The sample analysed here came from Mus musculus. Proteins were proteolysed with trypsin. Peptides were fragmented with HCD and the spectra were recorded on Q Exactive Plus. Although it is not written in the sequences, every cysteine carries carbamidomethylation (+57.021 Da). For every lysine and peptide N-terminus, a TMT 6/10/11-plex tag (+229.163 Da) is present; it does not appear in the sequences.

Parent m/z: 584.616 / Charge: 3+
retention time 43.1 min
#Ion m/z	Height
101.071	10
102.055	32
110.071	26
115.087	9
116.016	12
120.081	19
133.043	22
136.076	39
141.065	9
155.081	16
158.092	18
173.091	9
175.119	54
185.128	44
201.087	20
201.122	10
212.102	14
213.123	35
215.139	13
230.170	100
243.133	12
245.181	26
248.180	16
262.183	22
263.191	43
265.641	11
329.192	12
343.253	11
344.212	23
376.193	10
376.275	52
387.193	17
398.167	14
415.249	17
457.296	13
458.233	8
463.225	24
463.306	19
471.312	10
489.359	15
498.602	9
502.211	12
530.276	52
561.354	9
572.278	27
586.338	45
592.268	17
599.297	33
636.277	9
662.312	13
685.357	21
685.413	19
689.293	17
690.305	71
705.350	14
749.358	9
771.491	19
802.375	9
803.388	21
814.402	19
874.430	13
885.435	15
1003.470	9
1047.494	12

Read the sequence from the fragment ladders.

In neutral form, the 3+ precursor at m/z 584.616 has a mass of 1750.826 Da.

y series, C-terminal end first, starting from the mass of water plus a proton (19.018):
y1 175.119: +156.101 = R
y ion 636.277: +461.158 = an unread stretch
y ion 749.358: +113.081 = L/I
Step from the final y ion to the whole peptide (MH+): 1002.48 = an unread stretch

b series (read from the N-terminus; start 1.007, a proton):
b1 344.212: +343.205 = N with the terminal +229.16
b2 415.249: +71.037 = A
b3 530.276: +115.027 = D
b4 690.305: +160.029 = C(+57.02)
b5 803.388: +113.083 = L/I
b6 874.430: +71.042 = A
b7 1003.470: +129.040 = E

Combined: NADCLAEL<gap 461.158>R. These steps give only the mass of each gap. I and L are not distinguished.

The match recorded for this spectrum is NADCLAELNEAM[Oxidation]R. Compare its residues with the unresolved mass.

461.158 = NEAM[Oxidation] (calculated 461.158)
The whole peptide comes to 1750.818 Da, against 1750.826 measured.

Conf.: 0.90
Fragment annotation: imm(E) (102.055), imm(C(cam)) (133.043), y1-17 (158.092), y1 (175.119), tag ion (230.170), y3-64 (329.192), b1 (344.212), b2 (415.249), y4-64 (458.233), b3 (530.276), y5-64 (572.278), y5 (636.277), a4 (662.312), y6-64 (685.357), b4 (690.305), y6 (749.358), b5 (803.388), y7-64 (814.402), b6 (874.430), y8-64 (885.435), b7 (1003.470)
Probable co-eluting peptide: NLEVSCDLESGGSR [z=3] - y4 (376.193), b2 (457.296), y5 (463.225), b3 (586.338), y6 (592.268), y7 (705.350), b7 (1047.494)